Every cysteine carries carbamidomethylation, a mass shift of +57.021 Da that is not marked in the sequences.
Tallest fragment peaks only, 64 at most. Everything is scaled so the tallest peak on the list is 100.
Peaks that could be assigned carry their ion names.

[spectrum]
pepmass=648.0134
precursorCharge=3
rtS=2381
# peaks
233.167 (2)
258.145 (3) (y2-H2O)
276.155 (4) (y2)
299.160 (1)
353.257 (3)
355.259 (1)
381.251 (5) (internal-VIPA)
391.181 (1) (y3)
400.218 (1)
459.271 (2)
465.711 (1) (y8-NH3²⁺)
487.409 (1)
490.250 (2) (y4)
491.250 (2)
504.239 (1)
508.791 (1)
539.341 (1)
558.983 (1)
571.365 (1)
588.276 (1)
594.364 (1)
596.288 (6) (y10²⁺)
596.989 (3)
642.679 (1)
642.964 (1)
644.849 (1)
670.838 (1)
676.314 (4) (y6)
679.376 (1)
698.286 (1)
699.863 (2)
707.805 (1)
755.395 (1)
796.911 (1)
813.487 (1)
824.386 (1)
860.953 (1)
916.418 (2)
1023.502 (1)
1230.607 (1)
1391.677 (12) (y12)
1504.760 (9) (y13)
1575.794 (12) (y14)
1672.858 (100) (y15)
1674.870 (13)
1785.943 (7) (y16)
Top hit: GVIPALVTPFRDGEVDEK
ID confidence: 0.99
PTMs: none; Molecular formula: C87H140N22O28; Monoisotopic mass: 1941.0207 Da; Intensity explained: 74%; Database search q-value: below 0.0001; Order not shown by the fragments: G1-V2, V7-T8, P9-D12, G13-E14, E17-K18

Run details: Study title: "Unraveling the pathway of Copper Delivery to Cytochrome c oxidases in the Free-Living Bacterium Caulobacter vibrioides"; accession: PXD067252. Sampled organism(s): Caulobacter vibrioides NA1000. Sample conditions: strain: NA1000; material: whole cells. Protein digestion was performed with trypsin. For these measurements the instrument was timsTOF Pro.